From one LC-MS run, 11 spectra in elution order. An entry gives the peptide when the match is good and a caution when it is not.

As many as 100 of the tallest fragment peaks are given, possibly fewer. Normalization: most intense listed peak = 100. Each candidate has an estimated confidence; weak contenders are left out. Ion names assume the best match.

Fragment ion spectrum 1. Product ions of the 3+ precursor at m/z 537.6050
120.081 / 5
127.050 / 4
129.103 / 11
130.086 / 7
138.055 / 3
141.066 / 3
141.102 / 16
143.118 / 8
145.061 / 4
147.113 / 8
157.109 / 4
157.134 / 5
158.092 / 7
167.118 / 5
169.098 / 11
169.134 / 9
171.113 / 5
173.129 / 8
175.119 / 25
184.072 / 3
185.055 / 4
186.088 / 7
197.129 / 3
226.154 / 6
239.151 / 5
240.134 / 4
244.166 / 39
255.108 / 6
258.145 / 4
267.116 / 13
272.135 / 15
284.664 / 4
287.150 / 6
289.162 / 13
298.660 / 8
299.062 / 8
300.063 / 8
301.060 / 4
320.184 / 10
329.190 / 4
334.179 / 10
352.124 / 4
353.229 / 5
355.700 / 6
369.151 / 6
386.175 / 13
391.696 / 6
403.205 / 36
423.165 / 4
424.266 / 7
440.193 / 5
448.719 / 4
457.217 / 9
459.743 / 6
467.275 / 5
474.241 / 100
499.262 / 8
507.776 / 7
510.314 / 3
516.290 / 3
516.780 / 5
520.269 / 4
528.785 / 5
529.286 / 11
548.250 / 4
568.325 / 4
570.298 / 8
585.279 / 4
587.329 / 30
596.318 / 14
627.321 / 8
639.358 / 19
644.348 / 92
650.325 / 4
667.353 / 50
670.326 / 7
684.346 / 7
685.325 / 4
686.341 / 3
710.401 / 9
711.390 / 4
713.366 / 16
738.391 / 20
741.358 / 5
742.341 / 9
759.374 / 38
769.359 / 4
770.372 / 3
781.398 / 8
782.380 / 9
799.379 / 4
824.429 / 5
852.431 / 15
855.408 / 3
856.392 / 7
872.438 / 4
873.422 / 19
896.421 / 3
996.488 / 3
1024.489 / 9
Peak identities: 474.24 is y4, 644.35 is y6, 667.35 is b6, 759.37 is y7, 403.21 is y3, 587.33 is y5, 175.12 is y1, 738.39 is b7, 873.42 is y8, 639.36 is a6, 141.10 is a2, 852.43 is b8, 272.14 is y2-NH3, 596.32 is internal PVRNE, 289.16 is y2, 386.18 is y3-NH3, 169.10 is b2, 334.18 is b6 2+, 457.22 is y4-NH3, 1024.49 is b10, 169.13 is internal PV-CO, 742.34 is y7-NH3, 143.12 is internal GL-CO, 499.26 is internal VRNE, 570.30 is y5-NH3, 627.32 is y6-NH3, 424.27 is b4, 158.09 is y1-NH3, 856.39 is y8-NH3, 186.09 is internal AN, 467.28 is internal PVRN, 353.23 is internal PVR, 171.11 is internal GL, 157.11 is y1-H2O, 650.33 is b6-NH3, 996.49 is a10, 197.13 is internal PV
Matches:
1) APVRNEANN[+0.9840]GLANNR - 0.99

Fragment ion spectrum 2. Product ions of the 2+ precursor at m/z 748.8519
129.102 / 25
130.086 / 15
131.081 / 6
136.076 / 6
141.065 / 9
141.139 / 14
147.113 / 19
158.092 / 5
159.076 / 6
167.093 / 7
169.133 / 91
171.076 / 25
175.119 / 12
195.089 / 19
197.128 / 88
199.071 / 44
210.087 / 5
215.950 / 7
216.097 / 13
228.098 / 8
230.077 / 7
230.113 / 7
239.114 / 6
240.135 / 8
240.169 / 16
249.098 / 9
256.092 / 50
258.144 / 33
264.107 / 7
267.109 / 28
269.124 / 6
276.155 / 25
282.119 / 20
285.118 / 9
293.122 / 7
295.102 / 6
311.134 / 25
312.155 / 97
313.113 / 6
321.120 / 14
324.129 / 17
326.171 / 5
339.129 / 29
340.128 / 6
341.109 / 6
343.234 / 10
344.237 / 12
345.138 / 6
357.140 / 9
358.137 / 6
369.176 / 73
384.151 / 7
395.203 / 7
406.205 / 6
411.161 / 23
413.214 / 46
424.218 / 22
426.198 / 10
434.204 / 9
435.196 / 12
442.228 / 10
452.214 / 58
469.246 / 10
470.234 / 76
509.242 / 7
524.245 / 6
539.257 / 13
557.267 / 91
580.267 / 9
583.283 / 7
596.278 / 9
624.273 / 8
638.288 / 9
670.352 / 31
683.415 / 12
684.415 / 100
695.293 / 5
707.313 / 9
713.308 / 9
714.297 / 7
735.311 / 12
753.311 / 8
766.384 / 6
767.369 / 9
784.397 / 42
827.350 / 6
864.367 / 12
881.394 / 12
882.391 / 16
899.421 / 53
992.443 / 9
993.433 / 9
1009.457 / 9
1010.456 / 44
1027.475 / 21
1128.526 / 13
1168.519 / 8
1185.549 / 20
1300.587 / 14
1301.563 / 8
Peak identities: 312.16 is b3, 169.13 is a2, 557.27 is y5, 197.13 is b2, 369.18 is b4, 452.21 is b5-H2O, 899.42 is y8, 413.21 is y3, 784.40 is y7, 258.14 is y2-H2O, 670.35 is y6, 267.11 is internal HE, 276.16 is y2, 129.10 is y1-H2O, 411.16 is internal SGHE, 1027.48 is b10, 282.12 is internal SGH, 1185.55 is y11, 147.11 is y1, 195.09 is internal GH, 324.13 is internal GHE, 882.39 is y8-NH3, 130.09 is y1-NH3, 1300.59 is y12, 1128.53 is y10, 539.26 is y5-H2O, 713.31 is b7, 1009.46 is b10-H2O, 767.37 is y7-NH3, 141.07 is internal GT-H2O, 249.10 is internal HE-H2O, 580.27 is b6-H2O, 1168.52 is y11-NH3, 395.20 is y3-H2O, 230.11 is internal TQ, 167.09 is internal GH-CO, 264.11 is internal SGH-H2O, 230.08 is internal DN, 131.08 is internal GT-CO, 239.11 is internal HE-CO, 766.38 is y7-H2O, 159.08 is internal GT, 358.14 is internal QDN, 827.35 is b8, 345.14 is internal TQD, 695.29 is b7-H2O
Matches:
1) [+26.0157]-LGDGTQDNLSGHEK - 0.90

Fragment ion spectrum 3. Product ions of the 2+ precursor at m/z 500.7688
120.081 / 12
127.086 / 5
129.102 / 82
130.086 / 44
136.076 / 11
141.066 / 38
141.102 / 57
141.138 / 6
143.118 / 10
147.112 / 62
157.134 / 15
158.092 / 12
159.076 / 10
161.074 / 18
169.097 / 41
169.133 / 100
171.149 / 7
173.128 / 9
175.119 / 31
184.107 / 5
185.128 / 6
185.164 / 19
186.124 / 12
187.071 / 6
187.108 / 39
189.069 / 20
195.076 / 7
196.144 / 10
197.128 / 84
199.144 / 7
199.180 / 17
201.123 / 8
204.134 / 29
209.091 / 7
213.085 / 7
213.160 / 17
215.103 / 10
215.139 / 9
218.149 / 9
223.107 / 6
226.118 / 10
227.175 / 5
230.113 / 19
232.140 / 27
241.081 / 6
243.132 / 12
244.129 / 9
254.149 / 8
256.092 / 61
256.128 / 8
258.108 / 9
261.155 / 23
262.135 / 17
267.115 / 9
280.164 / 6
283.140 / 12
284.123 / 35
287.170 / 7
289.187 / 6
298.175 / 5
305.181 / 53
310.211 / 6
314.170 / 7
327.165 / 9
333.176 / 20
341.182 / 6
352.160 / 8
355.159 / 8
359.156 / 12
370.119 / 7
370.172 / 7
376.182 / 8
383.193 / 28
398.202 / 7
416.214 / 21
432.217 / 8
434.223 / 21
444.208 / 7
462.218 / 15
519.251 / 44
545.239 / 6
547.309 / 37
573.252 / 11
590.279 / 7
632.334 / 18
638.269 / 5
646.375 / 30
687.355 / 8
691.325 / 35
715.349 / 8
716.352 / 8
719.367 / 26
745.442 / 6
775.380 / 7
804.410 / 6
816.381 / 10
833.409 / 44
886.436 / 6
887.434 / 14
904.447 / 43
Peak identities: 169.13 is a2, 197.13 is b2, 129.10 is y1-H2O, 147.11 is y1, 130.09 is y1-NH3, 691.33 is y6, 333.18 is y3, 462.22 is y4, 359.16 is internal TQE, 573.25 is y5-NH3, 244.13 is y2-H2O, 590.28 is y5, 444.21 is y4-H2O, 310.21 is b3, 804.41 is y7
Matches:
1) [+26.0157]-LGLTQEADK - 0.80

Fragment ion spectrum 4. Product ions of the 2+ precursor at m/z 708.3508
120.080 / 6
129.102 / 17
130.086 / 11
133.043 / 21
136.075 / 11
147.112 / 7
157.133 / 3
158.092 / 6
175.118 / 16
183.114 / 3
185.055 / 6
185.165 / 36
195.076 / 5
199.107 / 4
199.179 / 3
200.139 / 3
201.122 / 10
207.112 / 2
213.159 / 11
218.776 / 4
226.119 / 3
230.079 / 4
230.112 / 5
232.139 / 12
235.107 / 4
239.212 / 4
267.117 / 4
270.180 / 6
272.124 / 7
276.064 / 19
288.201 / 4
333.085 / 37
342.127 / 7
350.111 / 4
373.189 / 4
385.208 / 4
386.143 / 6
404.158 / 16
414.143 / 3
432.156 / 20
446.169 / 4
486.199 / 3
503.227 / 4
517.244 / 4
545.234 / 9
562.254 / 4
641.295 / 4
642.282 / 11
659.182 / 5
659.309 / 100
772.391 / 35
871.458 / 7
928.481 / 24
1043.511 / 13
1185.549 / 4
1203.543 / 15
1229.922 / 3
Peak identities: 659.31 is y6, 333.09 is internal C[+57.0215]DG, 185.17 is a2, 772.39 is y7, 928.48 is y9, 133.04 is C(cam) immonium, 432.16 is internal VC[+57.0215]DG, 276.06 is internal C[+57.0215]D, 175.12 is y1, 1203.54 is y11, 1043.51 is y10, 232.14 is y2, 642.28 is y6-NH3, 213.16 is b2, 545.23 is b5, 272.12 is internal DGV, 871.46 is y8, 158.09 is y1-NH3, 270.18 is internal GVI, 562.25 is y5, 373.19 is b3, 641.30 is y6-H2O, 517.24 is a5, 385.21 is internal DGVI
Matches:
1) LVC[+57.0215]DGVIPSNEGR - 0.99

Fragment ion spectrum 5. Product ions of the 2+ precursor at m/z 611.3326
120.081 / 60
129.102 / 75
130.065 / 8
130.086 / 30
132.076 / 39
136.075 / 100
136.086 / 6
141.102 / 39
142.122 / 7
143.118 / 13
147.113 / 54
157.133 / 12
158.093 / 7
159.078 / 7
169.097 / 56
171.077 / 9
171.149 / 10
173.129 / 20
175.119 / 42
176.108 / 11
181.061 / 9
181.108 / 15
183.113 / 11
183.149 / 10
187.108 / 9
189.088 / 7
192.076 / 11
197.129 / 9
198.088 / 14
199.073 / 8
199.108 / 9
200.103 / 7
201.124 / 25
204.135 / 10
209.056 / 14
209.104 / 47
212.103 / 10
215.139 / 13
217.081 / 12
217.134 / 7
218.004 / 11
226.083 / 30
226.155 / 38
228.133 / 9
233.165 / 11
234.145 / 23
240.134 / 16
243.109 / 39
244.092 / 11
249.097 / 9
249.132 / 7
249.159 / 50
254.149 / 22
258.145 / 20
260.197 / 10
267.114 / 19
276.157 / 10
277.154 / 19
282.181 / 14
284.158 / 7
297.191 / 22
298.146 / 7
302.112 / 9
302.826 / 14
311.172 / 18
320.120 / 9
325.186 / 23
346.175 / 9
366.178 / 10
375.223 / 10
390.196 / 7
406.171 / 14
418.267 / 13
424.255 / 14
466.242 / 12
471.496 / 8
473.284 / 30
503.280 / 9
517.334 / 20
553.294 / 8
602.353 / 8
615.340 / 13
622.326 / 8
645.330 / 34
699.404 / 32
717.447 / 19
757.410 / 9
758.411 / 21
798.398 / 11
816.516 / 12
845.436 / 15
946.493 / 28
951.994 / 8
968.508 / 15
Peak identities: 129.10 is y1-H2O, 147.11 is y1, 226.16 is a2, 130.09 is y1-NH3, 254.15 is b2, 258.15 is y3-NH3, 311.17 is b3, 968.51 is y10, 424.26 is b4, 798.40 is y8, 204.14 is y2, 503.28 is y5, 187.11 is y2-NH3, 622.33 is y6-H2O, 390.20 is y4
Matches:
1) [+26.0157]-NIGISAHIDAGK - 0.90

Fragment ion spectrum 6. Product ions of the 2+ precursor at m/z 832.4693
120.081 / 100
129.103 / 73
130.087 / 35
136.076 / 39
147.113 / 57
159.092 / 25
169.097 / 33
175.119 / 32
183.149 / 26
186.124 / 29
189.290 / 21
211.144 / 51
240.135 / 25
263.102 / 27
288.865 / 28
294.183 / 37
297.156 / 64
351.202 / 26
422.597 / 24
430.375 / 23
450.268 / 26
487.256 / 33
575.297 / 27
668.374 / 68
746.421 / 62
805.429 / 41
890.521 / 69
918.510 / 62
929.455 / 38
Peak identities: 120.08 is F immonium, 129.10 is y1-H2O, 890.52 is a8, 668.37 is b6, 297.16 is internal PAQ, 746.42 is y7, 918.51 is b8, 147.11 is y1, 211.14 is internal IP, 805.43 is b7, 294.18 is y2, 130.09 is y1-NH3, 169.10 is internal PA, 183.15 is internal IP-CO, 450.27 is y4, 351.20 is y3
Matches:
1) [+26.0157]-RGTVIDHIPAQVGFK - 0.70

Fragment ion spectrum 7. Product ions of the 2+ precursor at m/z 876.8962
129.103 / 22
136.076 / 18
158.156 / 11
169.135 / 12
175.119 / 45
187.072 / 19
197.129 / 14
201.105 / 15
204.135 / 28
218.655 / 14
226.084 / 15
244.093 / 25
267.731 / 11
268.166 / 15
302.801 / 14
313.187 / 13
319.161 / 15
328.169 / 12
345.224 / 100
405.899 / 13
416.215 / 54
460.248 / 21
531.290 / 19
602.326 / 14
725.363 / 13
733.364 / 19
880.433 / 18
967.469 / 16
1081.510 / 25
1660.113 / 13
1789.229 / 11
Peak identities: 345.22 is y3, 175.12 is y1, 1081.51 is y10, 244.09 is internal EN, 460.25 is y4, 187.07 is b2, 531.29 is y5, 733.36 is y7, 880.43 is y8, 967.47 is y9, 226.08 is internal EN-H2O, 602.33 is y6
Matches:
1) GENEEINSFMAAN[+0.9840]AVR - 0.99

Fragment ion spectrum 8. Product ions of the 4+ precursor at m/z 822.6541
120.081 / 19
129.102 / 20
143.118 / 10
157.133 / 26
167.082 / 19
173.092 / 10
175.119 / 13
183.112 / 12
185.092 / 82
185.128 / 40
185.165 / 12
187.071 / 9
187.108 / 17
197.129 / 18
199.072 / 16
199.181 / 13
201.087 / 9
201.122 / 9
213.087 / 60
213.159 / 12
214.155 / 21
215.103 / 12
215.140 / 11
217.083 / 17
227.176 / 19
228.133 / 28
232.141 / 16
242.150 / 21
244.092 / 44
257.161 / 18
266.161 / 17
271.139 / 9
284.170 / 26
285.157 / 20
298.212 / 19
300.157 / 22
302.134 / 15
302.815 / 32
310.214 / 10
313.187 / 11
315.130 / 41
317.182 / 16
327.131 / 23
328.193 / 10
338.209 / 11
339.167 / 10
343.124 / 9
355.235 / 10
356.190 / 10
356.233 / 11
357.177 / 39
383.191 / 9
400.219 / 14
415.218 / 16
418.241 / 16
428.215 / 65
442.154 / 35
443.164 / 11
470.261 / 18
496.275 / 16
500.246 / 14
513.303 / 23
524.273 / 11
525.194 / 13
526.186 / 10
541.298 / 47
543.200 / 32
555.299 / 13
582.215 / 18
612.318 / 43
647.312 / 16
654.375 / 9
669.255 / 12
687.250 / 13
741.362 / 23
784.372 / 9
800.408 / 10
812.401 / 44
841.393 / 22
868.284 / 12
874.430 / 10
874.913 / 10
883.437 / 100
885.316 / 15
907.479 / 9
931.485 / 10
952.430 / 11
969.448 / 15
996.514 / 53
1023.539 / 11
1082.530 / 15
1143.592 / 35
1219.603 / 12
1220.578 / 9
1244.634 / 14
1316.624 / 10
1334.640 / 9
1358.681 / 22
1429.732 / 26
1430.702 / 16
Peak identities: 185.09 is a2, 428.22 is internal AEIN, 213.09 is b2, 357.18 is internal EVQ, 1143.59 is y20 2+, 442.15 is b4, 543.20 is b5, 284.17 is y2, 327.13 is b3, 841.39 is y7, 129.10 is y1-H2O, 120.08 is F immonium, 298.21 is internal IAL, 470.26 is internal EVQI, 582.22 is b6-H2O, 266.16 is y2-H2O, 415.22 is internal LTAE, 647.31 is y5, 969.45 is y8, 885.32 is b9-H2O, 302.13 is internal TAE, 1082.53 is y9, 500.25 is y4, 525.19 is b5-H2O, 687.25 is b7, 1219.60 is y10, 952.43 is y8-NH3, 313.19 is internal QIA, 874.43 is y15 2+, 339.17 is internal EVQ-H2O, 1316.62 is y11-NH3, 784.37 is y6
Matches:
1) [+26.0157]-DANDTGSSEVQIALLTAEINHLQGHFSEHK - 0.90

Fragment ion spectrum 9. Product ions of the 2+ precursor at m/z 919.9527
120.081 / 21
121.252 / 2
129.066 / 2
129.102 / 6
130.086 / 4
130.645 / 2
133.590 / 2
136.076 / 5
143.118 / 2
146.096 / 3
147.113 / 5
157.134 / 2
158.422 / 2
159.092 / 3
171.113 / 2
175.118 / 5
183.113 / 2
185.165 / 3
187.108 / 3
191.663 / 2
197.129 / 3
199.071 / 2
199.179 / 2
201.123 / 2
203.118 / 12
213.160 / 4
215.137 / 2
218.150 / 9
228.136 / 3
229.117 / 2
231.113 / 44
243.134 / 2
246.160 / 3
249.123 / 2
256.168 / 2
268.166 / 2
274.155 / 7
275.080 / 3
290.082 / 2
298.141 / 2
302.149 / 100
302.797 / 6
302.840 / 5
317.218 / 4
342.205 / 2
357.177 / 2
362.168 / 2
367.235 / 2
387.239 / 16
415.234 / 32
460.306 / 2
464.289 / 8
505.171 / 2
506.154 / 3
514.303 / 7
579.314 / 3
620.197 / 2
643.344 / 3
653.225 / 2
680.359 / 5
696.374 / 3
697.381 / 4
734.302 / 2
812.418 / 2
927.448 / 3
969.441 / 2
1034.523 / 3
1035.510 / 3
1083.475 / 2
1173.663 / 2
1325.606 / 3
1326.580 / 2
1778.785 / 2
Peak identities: 302.15 is b3, 231.11 is b2, 415.23 is b4, 120.08 is F immonium, 387.24 is a4, 203.12 is a2, 218.15 is y2, 464.29 is y4, 514.30 is b5, 274.16 is a3, 129.10 is y1-H2O, 680.36 is y6, 147.11 is y1, 213.16 is internal LV, 130.09 is y1-NH3, 317.22 is y3, 506.15 is internal C[+57.0215]ETD, 643.34 is b6, 579.31 is y5, 185.17 is internal LV-CO, 228.14 is internal LN, 1325.61 is y11, 275.08 is internal NC[+57.0215], 146.10 is a1, 201.12 is y2-NH3, 342.21 is internal LVE, 357.18 is internal ELN, 1083.48 is y9, 229.12 is internal VE, 290.08 is internal C[+57.0215]E, 969.44 is y8, 243.13 is internal EL, 215.14 is internal EL-CO, 362.17 is internal DFV, 505.17 is internal NC[+57.0215]ET, 129.07 is internal GA, 171.11 is internal VA, 143.12 is internal VA-CO
Matches:
1) [+26.0157]-FGALVELNC[+57.0215]ETDFVAK - 0.90

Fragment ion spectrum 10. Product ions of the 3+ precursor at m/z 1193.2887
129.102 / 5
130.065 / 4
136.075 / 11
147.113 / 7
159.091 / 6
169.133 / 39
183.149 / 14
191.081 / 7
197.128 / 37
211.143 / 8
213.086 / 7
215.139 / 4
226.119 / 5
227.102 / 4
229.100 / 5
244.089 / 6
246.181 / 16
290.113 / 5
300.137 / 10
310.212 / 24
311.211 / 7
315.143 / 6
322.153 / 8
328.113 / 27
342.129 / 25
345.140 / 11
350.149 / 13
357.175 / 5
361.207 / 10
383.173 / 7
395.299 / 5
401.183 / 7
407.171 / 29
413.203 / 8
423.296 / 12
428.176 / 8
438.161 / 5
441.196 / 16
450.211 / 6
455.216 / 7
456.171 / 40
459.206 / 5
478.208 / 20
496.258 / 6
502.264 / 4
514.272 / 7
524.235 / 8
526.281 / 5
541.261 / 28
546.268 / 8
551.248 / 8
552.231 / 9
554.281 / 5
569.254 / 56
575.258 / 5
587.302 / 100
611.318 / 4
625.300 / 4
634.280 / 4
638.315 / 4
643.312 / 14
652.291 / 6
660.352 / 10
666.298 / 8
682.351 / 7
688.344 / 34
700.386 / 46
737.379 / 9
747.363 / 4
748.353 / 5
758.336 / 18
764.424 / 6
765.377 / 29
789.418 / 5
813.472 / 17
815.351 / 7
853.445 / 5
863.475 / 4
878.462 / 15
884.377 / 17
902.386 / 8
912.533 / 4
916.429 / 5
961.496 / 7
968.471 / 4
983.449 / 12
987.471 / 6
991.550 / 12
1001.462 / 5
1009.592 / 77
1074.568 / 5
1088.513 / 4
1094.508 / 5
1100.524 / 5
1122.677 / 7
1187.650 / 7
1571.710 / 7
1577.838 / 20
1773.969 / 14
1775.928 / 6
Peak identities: 587.30 is y5, 1009.59 is y9, 569.25 is internal PDDQL, 700.39 is y6, 456.17 is internal PDDQ, 688.34 is b6, 407.17 is b3, 328.11 is internal PDD, 342.13 is internal PED, 310.21 is internal LPV, 478.21 is b4, 1577.84 is y14, 813.47 is y7, 246.18 is y2, 441.20 is internal PEDV, 1773.97 is y16, 350.15 is b2, 423.30 is internal LPVI, 136.08 is Y immonium, 361.21 is y3, 660.35 is a6, 524.24 is internal PVPDD, 322.15 is a2, 147.11 is y1, 1122.68 is y10, 455.22 is internal LPED, 652.29 is internal PVPDDQ, 450.21 is a4, 159.09 is W immonium, 315.14 is internal WGA, 459.21 is internal TLED, 357.18 is internal DQL, 226.12 is internal GAP, 789.42 is y14 2+, 575.26 is b5, 129.10 is y1-H2O, 912.53 is y8
Matches:
1) YWGAPIPM[+15.9949]ATLEDGSVVPVPDDQLPVILPEDVK selected as M+1 - 0.70
2) YWGAPIPMATLEDGSVVP[+15.9949]VPDDQLPVILPEDVK selected as M+1 - 0.20
The fragments leave the site open.

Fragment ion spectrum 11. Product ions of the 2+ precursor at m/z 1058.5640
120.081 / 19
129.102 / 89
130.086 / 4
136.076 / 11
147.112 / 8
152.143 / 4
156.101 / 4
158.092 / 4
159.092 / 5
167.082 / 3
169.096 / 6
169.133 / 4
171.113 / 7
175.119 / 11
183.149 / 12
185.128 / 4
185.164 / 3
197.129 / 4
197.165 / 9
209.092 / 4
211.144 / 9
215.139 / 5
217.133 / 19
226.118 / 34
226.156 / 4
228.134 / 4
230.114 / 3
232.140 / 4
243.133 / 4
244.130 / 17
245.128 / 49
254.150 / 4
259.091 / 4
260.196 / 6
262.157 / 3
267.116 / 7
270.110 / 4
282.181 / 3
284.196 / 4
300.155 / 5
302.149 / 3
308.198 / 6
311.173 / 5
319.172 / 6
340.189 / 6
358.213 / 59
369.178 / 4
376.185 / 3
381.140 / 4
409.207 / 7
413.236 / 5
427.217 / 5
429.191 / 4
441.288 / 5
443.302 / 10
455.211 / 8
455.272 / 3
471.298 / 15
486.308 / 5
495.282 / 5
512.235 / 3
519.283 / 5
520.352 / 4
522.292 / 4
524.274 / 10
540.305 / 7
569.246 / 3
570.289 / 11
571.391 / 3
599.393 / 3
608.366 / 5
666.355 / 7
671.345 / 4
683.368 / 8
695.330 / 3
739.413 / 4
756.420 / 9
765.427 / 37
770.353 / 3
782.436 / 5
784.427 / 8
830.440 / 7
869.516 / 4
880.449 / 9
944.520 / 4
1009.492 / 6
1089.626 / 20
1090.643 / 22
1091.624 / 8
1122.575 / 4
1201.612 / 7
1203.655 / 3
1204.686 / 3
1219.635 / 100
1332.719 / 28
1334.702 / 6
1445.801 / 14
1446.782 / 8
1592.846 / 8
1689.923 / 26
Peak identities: none made
Matches: no reliable match

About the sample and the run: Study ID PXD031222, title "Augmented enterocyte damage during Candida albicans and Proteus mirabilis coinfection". Species in the dataset: Candida albicans and Proteus mirabilis HI4320. Sample details: strain: HI4320; medium: KBM cell culture medium; treatment: none (unconditioned medium); time: 5 h. Digested with trypsin. The spectra were recorded on Q Exactive HF.